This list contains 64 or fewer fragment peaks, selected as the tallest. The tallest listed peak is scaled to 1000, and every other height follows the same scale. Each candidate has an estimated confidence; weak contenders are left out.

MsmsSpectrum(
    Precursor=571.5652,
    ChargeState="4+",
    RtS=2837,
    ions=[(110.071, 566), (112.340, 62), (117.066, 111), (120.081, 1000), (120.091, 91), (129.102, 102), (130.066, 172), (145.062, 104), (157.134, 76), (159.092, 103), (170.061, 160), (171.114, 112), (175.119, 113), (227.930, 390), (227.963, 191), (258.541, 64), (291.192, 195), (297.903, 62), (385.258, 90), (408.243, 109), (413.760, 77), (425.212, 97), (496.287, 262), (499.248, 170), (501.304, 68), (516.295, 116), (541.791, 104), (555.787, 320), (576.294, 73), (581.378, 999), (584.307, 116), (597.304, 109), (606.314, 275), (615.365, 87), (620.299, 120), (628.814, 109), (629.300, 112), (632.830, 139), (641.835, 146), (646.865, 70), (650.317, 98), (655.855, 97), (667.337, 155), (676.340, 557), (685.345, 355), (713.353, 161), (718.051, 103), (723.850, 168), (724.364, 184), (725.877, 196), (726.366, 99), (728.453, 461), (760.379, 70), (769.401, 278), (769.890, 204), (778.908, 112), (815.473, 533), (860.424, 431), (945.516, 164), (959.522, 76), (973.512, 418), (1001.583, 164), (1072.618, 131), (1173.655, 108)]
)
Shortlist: {"LGAAERDFIHTASVSFLT[-18.0106]PLR": "high, 85%", "anything else": "very low, 15%"}
Mods: dehydration on T18
Theoretical neutral mass: 2282.2172 Da
Precursor error: +6.4 ppm
Matched intensity: 67%
Bonds covered: 13 of 20
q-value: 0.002
Measured neutral mass: 2282.232 Da
Order not fixed by the main ion series: L1-G2, A3-D7, L17-T18, P19-L20
Marked peaks: 175.119 -> y1 | 385.258 -> y3 | 581.378 -> y5 | 291.192 -> y5(2+) | 728.453 -> y6 | 815.473 -> y7 | 408.243 -> y7(2+) | 1001.583 -> y9 | 1072.618 -> y10 | 1173.655 -> y11 | 655.855 -> y12(2+) | 171.114 -> b2 | 713.353 -> b7 | 860.424 -> b8 | 973.512 -> b9 | 555.787 -> b10(2+) | 606.314 -> b11(2+) | 641.835 -> b12(2+) | 685.345 -> b13(2+) | 646.865 -> y12-H2O(2+) | 597.304 -> b11-H2O(2+) | 632.830 -> b12-H2O(2+) | 676.340 -> b13-H2O(2+) | 725.877 -> b14-H2O(2+) | 726.366 -> b14-NH3(2+) | 769.401 -> b15-H2O(2+) | 769.890 -> b15-NH3(2+) | 945.516 -> a9 | 110.071 -> Imm-H | 120.081 -> Imm-F

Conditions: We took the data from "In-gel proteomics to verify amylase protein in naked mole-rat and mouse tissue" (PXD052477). The study covers Mus musculus and Heterocephalus glaber. The peptides come from proteins digested with trypsin. MS2 spectra: HCD, acquired on Orbitrap Exploris 480.